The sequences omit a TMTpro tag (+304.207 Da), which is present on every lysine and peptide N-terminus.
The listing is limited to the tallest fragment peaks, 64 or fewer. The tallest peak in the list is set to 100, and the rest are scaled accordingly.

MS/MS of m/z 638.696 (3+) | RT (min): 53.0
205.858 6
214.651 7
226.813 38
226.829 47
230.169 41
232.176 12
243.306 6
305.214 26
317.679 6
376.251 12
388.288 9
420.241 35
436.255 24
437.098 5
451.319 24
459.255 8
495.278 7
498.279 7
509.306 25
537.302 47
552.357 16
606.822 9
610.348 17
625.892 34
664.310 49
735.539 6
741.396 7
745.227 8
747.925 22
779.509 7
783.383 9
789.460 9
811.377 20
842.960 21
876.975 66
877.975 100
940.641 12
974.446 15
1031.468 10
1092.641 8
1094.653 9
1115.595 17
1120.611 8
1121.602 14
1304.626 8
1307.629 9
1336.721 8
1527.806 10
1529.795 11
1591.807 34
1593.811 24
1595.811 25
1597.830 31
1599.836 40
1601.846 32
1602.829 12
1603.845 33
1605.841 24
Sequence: DEDFYGKK - 99%
Mods: only the fixed ones
Theoretical neutral mass: 1913.0716 Da
Organism: Bdellovibrio bacteriovorus
Neutral mass: 1913.066 Da
Stretches of unproven order: E2-D3
Peak identities: tag ion (305.214) | b1 (420.241) | y1 (451.319) | y4++ (552.357) | y5++ (625.892) | b3 (664.310) | y7++ (747.925) | a4 (783.383) | b4 (811.377) | y3 (940.641) | b5 (974.446) | b6 (1031.468)

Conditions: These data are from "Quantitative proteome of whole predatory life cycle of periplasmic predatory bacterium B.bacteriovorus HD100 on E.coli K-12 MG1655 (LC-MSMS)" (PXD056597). Sample organism: Bdellovibrio bacteriovorus HD100. The sample: strain: HD100 and K-12 MG1655; material: cell pellet; genotype: wild type; medium: Ca/HEPES buffer. Proteins were proteolysed with trypsin. The peptides were measured on Orbitrap Fusion Lumos.